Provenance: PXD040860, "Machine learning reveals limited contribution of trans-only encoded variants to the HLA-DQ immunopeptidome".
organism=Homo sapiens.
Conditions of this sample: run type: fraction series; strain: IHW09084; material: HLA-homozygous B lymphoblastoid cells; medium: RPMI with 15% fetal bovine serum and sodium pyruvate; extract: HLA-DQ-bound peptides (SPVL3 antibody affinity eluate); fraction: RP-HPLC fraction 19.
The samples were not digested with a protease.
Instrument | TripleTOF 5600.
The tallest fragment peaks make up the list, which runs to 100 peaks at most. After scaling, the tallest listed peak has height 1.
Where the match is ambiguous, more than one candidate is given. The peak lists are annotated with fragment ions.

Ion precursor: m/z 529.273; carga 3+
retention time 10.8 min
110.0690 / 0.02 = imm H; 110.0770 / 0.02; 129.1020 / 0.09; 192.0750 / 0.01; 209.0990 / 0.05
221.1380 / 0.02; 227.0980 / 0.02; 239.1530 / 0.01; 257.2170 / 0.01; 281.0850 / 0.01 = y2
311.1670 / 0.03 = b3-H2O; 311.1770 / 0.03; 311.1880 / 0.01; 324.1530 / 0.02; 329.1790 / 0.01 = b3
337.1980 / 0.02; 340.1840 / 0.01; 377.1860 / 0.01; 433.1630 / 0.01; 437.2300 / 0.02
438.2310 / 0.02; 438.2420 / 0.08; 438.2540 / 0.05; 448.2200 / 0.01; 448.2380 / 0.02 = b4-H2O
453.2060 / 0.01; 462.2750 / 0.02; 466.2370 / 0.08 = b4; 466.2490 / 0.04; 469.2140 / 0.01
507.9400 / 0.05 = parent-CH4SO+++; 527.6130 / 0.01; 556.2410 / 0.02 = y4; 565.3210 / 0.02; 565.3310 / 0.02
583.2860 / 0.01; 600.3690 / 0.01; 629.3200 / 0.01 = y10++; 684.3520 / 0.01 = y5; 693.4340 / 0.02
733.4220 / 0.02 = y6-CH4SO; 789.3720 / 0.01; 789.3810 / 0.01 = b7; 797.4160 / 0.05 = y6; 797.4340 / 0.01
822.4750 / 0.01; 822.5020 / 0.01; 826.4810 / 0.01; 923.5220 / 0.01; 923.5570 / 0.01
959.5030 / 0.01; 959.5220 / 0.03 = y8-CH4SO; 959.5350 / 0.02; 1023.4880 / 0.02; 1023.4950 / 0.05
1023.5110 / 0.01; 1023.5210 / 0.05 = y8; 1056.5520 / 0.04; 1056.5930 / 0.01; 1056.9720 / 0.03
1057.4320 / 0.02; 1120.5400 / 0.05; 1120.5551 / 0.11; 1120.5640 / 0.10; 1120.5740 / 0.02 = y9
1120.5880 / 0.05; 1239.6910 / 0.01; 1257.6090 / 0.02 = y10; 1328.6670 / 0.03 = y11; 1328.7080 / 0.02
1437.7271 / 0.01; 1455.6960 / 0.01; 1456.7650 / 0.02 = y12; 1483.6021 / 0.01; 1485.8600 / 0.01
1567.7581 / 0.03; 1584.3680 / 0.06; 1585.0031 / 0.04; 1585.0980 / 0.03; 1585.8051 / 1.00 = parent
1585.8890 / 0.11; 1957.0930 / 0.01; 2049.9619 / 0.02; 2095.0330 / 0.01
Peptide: [Acetyl]-SKAHPPELKKFM[Oxidation]D
Assignment confidence: fairly confident
Could also be: none
PTMs: acetylation on the N-terminus and oxidation on M12
Chemical formula: C71H112N18O21S
Share of listed intensity explained: 47%
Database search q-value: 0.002
From protein: Small nuclear ribonucleoprotein G (SNRPG, P62308)
Neutral mass: 1584.797 Da